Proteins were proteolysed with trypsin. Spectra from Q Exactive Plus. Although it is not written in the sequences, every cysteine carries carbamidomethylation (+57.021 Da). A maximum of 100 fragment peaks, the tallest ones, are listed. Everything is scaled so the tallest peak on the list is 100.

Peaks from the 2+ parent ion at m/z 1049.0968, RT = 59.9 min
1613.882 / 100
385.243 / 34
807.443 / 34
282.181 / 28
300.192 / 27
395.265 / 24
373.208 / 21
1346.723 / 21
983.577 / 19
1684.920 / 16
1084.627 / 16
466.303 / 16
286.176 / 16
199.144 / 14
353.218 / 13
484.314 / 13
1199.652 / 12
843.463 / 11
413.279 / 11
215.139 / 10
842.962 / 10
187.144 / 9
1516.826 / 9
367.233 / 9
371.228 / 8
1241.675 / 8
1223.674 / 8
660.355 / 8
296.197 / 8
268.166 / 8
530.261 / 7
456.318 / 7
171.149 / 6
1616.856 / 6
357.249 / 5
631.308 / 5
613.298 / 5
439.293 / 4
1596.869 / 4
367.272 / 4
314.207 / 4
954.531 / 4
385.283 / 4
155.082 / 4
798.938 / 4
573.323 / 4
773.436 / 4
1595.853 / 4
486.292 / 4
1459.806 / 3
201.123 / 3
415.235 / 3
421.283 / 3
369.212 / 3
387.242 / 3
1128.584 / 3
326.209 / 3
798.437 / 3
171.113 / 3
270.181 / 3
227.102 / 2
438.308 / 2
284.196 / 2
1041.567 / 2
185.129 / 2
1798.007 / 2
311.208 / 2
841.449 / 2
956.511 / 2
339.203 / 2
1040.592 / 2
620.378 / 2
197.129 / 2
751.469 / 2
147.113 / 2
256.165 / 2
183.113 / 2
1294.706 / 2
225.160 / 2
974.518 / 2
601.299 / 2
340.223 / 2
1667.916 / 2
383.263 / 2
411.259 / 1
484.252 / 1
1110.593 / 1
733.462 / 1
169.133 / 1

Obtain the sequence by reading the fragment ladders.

Taking the precursor at m/z 1049.0968 with its charge of 2+, we get a neutral mass of 2096.179 Da.

y series, reading in from the C-terminus, initial value water plus a proton (19.018):
y1 147.113: +128.095 = K
y3 373.208: +226.095 = a mass that would fit E + P
y4 486.292: +113.084 = L/I
y5 573.323: +87.031 = S
y6 660.355: +87.032 = S
y7 773.436: +113.081 = L/I
y9 983.577: +210.141 = a mass that would fit L/I + P
y10 1084.627: +101.050 = T
y11 1199.652: +115.025 = D
y12 1346.723: +147.071 = F
y13 1459.806: +113.083 = L/I
y14 1516.826: +57.020 = G
y15 1613.882: +97.056 = P
y16 1684.920: +71.038 = A
y17 1798.007: +113.087 = L/I
From the end of the y ladder to the whole peptide (MH+): 299.18 = a mass that would fit L/I + W

With a proton (1.007) as the starting point, the b ladder from the N-terminus reads:
b2 199.144: +198.137 = a mass that would fit V + V
b3 300.192: +101.048 = T
b4 413.279: +113.087 = L/I
b5 484.314: +71.035 = A
b? 751.469: +267.155 = a gap, not read here

Sequence with mass gaps: [198.137]TLAPGLFDT[210.141]LSSL[226.095]K. Each L may be isoleucine.

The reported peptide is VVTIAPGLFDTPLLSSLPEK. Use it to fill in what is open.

Gap 198.137 -> VV (198.137)
Gap 210.141 -> PL (210.137)
Gap 226.095 -> PE (226.095)
Its calculated mass is 2096.177 Da, and the precursor gives 2096.179.

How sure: 99%
Peak labels: y1 (147.113); internal-PG (155.082); internal-GL (171.113); a2 (171.149); internal-VT-18 (183.113); internal-IA (185.129); internal-TI-28 (187.144); internal-TI-18 (197.129); b2 (199.144); internal-VT (201.123); internal-TI (215.139); internal-PE (227.102); internal-PGL (268.166); b3-18 (282.181); internal-TIA (286.176); internal-VTI-18 (296.197); b3 (300.192); internal-VTI (314.207); internal-IAPG (339.203); y3 (373.208); internal-VTIA (385.243); a4 (385.283); b4-18 (395.265); internal-PLLS (411.259); b4 (413.279); internal-PGLF (415.235); a5 (456.318); b5-18 (466.303); b5 (484.314); y4 (486.292); internal-PGLFD (530.261); y5 (573.323); b7-18 (620.378); internal-PGLFDT (631.308); y6 (660.355); b8-18 (733.462); b8 (751.469); y7 (773.436); y15-18^2 (798.437); y15-17^2 (798.938); y15^2 (807.443); y16^2 (842.962); y16^2+i (843.463); y9 (983.577); prec-17^2 (1040.592); y10 (1084.627); y11 (1199.652); y12 (1346.723); y13 (1459.806); y14 (1516.826); y15 (1613.882); y16 (1684.920); y17 (1798.007)